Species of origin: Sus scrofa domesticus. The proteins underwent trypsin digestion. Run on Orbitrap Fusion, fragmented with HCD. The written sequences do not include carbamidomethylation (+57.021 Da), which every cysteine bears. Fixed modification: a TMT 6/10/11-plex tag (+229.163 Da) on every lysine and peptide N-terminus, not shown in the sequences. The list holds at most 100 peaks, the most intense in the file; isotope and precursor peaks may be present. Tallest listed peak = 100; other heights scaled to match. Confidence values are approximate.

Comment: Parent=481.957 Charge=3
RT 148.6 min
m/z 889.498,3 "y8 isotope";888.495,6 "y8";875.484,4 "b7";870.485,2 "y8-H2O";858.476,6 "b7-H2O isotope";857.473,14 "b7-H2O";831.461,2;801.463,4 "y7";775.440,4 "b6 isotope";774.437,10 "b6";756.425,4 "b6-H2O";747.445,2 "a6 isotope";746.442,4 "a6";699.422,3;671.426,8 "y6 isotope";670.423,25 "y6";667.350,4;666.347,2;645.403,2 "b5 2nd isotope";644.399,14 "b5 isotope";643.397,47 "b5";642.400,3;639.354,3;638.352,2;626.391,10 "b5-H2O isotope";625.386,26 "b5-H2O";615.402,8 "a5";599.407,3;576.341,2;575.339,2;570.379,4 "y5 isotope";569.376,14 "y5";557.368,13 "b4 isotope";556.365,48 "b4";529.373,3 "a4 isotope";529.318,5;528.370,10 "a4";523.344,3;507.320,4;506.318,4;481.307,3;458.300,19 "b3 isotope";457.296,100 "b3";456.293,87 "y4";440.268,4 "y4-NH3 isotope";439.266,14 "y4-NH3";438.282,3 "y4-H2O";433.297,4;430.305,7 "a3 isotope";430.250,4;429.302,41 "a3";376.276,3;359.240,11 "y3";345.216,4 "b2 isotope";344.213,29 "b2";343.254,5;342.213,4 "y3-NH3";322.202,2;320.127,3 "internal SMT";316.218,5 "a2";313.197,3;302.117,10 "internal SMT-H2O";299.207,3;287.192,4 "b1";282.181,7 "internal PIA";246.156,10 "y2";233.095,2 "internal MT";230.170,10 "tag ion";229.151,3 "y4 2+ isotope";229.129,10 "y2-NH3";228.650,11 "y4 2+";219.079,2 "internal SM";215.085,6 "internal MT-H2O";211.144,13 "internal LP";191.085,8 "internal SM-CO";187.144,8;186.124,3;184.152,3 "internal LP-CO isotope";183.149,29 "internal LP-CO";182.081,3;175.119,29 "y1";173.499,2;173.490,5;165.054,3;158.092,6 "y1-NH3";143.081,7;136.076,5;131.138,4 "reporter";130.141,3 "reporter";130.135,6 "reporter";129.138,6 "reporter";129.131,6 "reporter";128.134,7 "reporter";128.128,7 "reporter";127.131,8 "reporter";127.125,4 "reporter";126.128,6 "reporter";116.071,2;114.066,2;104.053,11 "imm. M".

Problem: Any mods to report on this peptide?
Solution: No modification to report.

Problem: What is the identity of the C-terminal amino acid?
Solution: R, arginine.

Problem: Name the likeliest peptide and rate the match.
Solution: GGIVSMTLPIAR, probability 99%

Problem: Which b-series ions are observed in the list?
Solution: b1, b2, b3, b4, b5, b6 and b7.

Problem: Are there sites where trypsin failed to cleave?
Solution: No missed cleavages.

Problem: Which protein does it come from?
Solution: 3-hydroxyacyl-CoA dehydrogenase type-2 (HSD17B10, A0A8D1WB63), residues 205 to 216.

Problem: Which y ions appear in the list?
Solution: y1, y2, y3, y4, y5, y6, y7 and y8.